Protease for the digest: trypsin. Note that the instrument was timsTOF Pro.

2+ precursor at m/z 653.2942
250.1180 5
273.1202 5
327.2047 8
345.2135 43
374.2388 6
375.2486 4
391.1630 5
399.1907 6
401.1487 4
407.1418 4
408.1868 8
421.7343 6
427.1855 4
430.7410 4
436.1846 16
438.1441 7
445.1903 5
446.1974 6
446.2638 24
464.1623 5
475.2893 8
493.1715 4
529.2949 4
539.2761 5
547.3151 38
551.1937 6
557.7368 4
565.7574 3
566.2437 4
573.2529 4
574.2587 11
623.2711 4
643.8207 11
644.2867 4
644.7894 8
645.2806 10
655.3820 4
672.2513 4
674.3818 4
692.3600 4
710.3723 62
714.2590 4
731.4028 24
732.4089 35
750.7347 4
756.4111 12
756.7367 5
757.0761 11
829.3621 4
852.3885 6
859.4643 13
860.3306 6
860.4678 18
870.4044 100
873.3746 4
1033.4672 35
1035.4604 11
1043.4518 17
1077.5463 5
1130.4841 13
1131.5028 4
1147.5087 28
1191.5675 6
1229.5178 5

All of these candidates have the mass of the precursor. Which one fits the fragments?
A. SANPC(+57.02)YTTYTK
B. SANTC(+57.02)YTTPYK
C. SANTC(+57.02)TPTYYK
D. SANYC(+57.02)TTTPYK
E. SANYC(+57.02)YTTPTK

E. Matched ions (b and y): 4 for A, 4 for B, 4 for C, 7 for D and 11 for E.

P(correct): 0.99
Fragment annotation: 345.21 [y3], 446.26 [y4], 547.32 [y5], 710.37 [y6], 870.40 [y7], 1033.47 [y8], 1147.51 [y9], 574.26 [y9^2], 273.12 [b3], 436.18 [b4], 860.33 [b7], 327.20 [y3-H2O], 529.29 [y5-H2O], 692.36 [y6-H2O], 852.39 [y7-H2O], 1130.48 [y9-NH3], 408.19 [a4], 644.29 [precursor-H2O^2], 438.14 [internal-NYC(+57.02)]